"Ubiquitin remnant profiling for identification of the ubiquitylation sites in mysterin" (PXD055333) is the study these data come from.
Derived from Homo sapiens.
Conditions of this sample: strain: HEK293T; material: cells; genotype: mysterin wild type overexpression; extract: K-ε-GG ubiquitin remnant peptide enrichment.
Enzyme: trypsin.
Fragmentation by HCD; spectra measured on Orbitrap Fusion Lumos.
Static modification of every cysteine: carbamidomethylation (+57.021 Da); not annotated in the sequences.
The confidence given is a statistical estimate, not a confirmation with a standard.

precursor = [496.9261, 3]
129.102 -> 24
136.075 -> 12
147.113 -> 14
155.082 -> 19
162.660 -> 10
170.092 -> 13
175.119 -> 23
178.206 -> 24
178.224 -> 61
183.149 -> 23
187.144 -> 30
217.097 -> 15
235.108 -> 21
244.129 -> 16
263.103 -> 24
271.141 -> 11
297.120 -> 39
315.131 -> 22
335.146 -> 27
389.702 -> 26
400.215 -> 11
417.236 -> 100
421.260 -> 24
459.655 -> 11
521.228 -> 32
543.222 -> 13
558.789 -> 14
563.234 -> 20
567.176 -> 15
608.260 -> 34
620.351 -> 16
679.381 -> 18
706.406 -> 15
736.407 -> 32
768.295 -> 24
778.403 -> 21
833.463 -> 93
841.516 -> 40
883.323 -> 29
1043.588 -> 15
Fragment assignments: y6++ = 417.236; y6+ = 833.463; b3-H2O+ = 297.120; y5+ = 736.407; y1+ = 175.119; b3+ = 315.131; y4+ = 679.381; y8+ = 1043.588; b5+ = 543.222; imm(Y) = 136.075
ID: EANMPLPGYK(+114.04)VR
ID confidence: confident
Mods: a diglycine remnant of ubiquitin on K10
Formula: C65H105N19O19S
Mass error: +0.7 ppm
Explained intensity: 36%
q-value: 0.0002
Protein: Plastin-3 (PLS3, P13797)
Residues: 43-54
Precursor neutral mass: 1487.756 Da